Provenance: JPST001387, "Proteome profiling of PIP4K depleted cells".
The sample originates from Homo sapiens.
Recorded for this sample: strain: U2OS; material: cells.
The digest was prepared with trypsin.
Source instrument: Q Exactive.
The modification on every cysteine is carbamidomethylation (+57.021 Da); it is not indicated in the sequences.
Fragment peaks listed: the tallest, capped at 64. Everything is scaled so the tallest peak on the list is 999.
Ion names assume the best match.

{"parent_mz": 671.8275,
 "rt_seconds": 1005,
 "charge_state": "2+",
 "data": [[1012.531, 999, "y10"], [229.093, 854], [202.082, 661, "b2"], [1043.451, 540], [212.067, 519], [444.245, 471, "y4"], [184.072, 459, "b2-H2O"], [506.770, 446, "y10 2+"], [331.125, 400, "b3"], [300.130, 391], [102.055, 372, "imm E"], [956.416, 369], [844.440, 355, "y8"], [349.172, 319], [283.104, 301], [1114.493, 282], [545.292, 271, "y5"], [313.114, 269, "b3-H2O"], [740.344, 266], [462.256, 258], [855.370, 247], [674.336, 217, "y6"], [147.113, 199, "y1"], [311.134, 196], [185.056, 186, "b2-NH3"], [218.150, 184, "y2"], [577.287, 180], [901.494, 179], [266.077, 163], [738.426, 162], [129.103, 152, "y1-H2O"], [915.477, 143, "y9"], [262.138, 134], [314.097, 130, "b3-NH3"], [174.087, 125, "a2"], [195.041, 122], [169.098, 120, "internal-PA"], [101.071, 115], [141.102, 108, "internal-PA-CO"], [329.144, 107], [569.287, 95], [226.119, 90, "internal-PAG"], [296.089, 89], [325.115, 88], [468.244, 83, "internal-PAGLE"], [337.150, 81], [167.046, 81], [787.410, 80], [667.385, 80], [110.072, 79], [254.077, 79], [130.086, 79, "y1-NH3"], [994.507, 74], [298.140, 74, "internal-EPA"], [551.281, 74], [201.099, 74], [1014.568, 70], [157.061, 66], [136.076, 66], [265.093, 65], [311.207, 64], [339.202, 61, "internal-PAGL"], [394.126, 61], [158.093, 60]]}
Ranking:
1) NSEPAGLETPEAK (99%)
PTMs: none
Molecular formula: C56H91N15O23
Theoretical neutral mass: 1341.6412 Da
Precursor mass error: -0.6 ppm
Cleavages seen: 9 of 12
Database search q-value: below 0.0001
Neutral mass: 1341.640 Da
Probable co-eluting peptide: NNASTDYDLSDK (2+), giving b2 229.09, y2 262.14, b3 300.13, y3 349.17, y4 462.26, y5 577.29, y6 740.34, y7 855.37, y8 956.42, y9 1043.45, y10 1114.49